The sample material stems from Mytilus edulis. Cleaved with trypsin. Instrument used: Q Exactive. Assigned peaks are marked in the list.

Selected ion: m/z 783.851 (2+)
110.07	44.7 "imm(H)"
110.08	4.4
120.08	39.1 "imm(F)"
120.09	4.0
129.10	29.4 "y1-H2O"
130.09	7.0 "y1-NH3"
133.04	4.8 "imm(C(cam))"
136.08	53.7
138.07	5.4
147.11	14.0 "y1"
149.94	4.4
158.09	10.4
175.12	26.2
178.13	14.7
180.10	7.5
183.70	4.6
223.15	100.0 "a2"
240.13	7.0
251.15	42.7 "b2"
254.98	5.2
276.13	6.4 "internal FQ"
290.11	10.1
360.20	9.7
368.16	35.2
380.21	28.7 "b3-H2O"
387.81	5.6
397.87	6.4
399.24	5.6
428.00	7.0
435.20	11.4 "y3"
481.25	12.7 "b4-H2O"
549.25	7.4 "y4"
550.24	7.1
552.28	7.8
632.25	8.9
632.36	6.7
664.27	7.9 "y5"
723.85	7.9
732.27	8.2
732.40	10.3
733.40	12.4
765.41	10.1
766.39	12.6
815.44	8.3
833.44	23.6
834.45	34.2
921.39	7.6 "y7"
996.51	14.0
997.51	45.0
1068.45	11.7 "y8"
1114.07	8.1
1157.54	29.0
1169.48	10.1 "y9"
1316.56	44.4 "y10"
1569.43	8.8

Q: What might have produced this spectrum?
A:
1. HIFTFQEDNC(cam)QK, 99%